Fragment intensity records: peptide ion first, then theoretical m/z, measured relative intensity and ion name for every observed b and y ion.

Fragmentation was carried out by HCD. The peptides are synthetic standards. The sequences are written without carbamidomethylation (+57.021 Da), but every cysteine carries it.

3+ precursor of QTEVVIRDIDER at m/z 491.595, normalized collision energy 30
175.12;12 y1 / 230.11;3 b2 / 304.16;100 y2 / 359.16;1 b3 / 402.20;10 y6++
413.74;1 b7++ / 419.19;4 y3 / 458.75;28 y7++ / 471.26;2 b8++ / 508.28;69 y8++
532.27;4 y4 / 557.81;36 y9++ / 622.34;40 y10++ / 647.30;5 y5 / 649.83;1 b11++
672.86;15 y11++ / 941.51;6 b8

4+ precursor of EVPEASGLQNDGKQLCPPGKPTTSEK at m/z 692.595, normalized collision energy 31
147.11;12 y1 / 229.12;28 b2 / 326.17;5 b3 / 331.67;4 y6++ / 363.19;4 y3
455.21;3 b4 / 464.24;4 y4 / 472.76;5 y9++ / 521.28;79 y10++ / 543.29;16 y15+++
581.63;8 y16+++ / 601.30;20 y11++ / 619.64;6 y17+++ / 657.84;5 y12++ / 662.33;40 y18+++
662.34;40 y6 / 700.02;6 y19+++ / 719.03;15 y20+++ / 721.87;11 y13++ / 748.04;47 y21+++
771.72;91 y22+++ / 785.92;4 y14++ / 802.40;4 b23+++ / 814.43;22 y15++ / 814.74;38 y23+++
847.09;100 y24+++ / 871.94;11 y16++ / 928.96;21 y17++ / 944.50;22 y9 / 992.99;9 y18++
1041.56;59 y10 / 1121.56;8 y21++ / 1157.08;8 y22++ / 1201.59;11 y11

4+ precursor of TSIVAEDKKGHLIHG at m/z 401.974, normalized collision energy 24
189.09;21 b2 / 213.10;17 y2 / 288.67;1 y5++ / 297.18;6 y8+++ / 317.18;2 y6++
326.18;5 y3 / 335.53;13 y9+++ / 381.22;5 y7++ / 401.24;5 b4 / 402.22;66 y11+++
435.24;59 y12+++ / 439.27;6 y4 / 445.27;8 y8++ / 464.93;2 b13+++ / 472.28;2 b5
472.94;59 y13+++ / 501.95;42 y14+++ / 502.79;13 y9++ / 567.31;19 y10++ / 602.83;100 y11++
633.35;4 y6 / 652.36;80 y12++ / 761.44;3 y7